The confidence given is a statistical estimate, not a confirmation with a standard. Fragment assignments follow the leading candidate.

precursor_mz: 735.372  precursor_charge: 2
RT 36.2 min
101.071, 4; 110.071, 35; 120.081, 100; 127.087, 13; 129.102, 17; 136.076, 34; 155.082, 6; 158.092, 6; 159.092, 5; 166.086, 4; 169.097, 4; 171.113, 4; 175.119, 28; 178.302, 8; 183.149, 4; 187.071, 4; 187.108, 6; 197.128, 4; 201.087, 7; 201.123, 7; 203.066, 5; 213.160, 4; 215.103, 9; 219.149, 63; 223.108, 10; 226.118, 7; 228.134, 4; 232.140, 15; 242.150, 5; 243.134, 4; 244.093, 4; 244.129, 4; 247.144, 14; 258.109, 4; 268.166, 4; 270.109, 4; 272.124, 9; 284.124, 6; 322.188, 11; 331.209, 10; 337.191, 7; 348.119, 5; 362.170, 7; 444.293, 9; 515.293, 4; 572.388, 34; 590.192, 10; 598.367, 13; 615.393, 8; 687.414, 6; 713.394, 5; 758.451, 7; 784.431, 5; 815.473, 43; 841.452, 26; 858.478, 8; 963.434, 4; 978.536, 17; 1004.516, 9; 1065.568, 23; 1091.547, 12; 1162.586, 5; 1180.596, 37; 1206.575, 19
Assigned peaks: no assignments
Candidate sequences: none found

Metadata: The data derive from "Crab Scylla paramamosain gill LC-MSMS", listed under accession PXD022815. Taxonomy: Scylla paramamosain. Protease used: trypsin. Note that the data were acquired on Orbitrap Fusion Lumos with HCD fragmentation.